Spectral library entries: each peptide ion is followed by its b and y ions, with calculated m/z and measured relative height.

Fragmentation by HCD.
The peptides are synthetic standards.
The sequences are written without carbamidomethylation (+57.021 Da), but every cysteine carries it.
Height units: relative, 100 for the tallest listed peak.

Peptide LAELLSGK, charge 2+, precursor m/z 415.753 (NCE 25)
147.113 13 y1
185.128 48 b2
204.134 7 y2
291.166 20 y3
314.171 12 b3
404.250 18 y4
427.255 4 b4
517.334 24 y5
646.377 100 y6
717.414 82 y7

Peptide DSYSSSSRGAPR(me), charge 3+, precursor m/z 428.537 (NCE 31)
189.135 3 y1
203.066 5 b2
286.187 2 y2
329.193 1 y6²⁺
372.709 5 y7²⁺
414.246 5 y4
416.225 25 y8²⁺
459.741 100 y9²⁺
541.273 58 y10²⁺
584.789 6 y11²⁺

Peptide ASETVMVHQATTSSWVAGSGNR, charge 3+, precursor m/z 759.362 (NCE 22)
433.215 12 y4
490.237 75 y5
561.274 100 y6
660.342 62 y7
808.872 12 b15²⁺
846.422 25 y8
858.406 38 b16²⁺
893.925 12 b17²⁺

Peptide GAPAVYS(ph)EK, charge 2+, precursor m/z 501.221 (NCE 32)
129.066 29 b2
147.113 38 y1
226.119 22 b3
276.155 20 y2
297.156 17 b4
396.224 6 b5
437.191 100 y7²⁺
443.154 9 y3
606.217 10 y4
705.286 35 y5
776.323 41 y6
873.375 24 y7

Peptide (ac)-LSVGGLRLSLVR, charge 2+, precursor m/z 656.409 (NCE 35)
175.119 100 y1
243.134 43 b2
274.187 5 y2
342.202 9 b3
387.271 5 y3
399.224 9 b4
456.245 8 b5
457.301 3 y8²⁺
474.303 13 y4
485.811 8 y9²⁺
535.346 7 y10²⁺
578.862 11 y11²⁺
587.388 18 y5
725.430 9 b7
838.515 3 b8
925.547 7 b9
970.616 5 y9
1038.631 23 b10
1137.699 43 b11
1156.716 4 y11

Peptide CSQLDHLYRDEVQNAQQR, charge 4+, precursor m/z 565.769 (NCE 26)
175.119 6 y1
248.070 19 b2
303.178 25 y2
308.662 6 y5²⁺
371.153 31 b6²⁺
372.691 6 y6²⁺
431.236 88 y3
473.210 19 b11³⁺
502.273 50 y4
506.233 19 b12³⁺
548.919 56 b13³⁺
552.945 19 y13³⁺
586.934 31 b14³⁺
587.277 38 b9²⁺
591.287 6 y14³⁺
610.613 6 b15³⁺
616.316 100 y5
628.982 25 y15³⁺
671.668 56 y16³⁺
700.679 75 y17³⁺
703.842 50 y11²⁺
709.312 38 b11²⁺
744.375 6 y6
758.846 69 b12²⁺
760.384 44 y12²⁺
822.875 56 b13²⁺
879.897 25 b14²⁺